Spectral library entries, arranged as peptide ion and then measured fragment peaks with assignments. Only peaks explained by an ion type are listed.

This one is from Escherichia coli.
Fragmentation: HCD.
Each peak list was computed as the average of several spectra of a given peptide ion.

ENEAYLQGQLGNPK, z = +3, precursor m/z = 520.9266
m/z: 129.103 Int.: 60 y1-H2O
m/z: 130.087 Int.: 16 y1-NH3
m/z: 136.076 Int.: 58 imm Y
m/z: 147.113 Int.: 32 y1
m/z: 226.083 Int.: 31 b2-H2O
m/z: 226.155 Int.: 22 y2-H2O
m/z: 244.093 Int.: 20 b2
m/z: 244.166 Int.: 100 y2
m/z: 285.157 Int.: 7 LGN internal
m/z: 297.120 Int.: 24 NEA-H2O internal
m/z: 315.130 Int.: 16 NEA internal
m/z: 341.183 Int.: 9 y3-NH3
m/z: 355.125 Int.: 35 b3-H2O
m/z: 358.211 Int.: 13 y3
m/z: 373.135 Int.: 12 b3
m/z: 398.203 Int.: 12 y4-NH3
m/z: 415.231 Int.: 70 y4
m/z: 426.162 Int.: 49 b4-H2O
m/z: 444.173 Int.: 19 b4
m/z: 528.315 Int.: 62 y5
m/z: 579.240 Int.: 9 a5
m/z: 589.224 Int.: 11 b5-H2O
m/z: 590.212 Int.: 11 b5-NH3
m/z: 607.236 Int.: 29 b5
m/z: 639.349 Int.: 14 y6-NH3
m/z: 656.371 Int.: 14 y6
m/z: 696.369 Int.: 13 y7-NH3
m/z: 713.395 Int.: 85 y7
m/z: 720.320 Int.: 7 b6
m/z: 824.427 Int.: 24 y8-NH3
m/z: 841.452 Int.: 16 y8
Posterior probability: 99%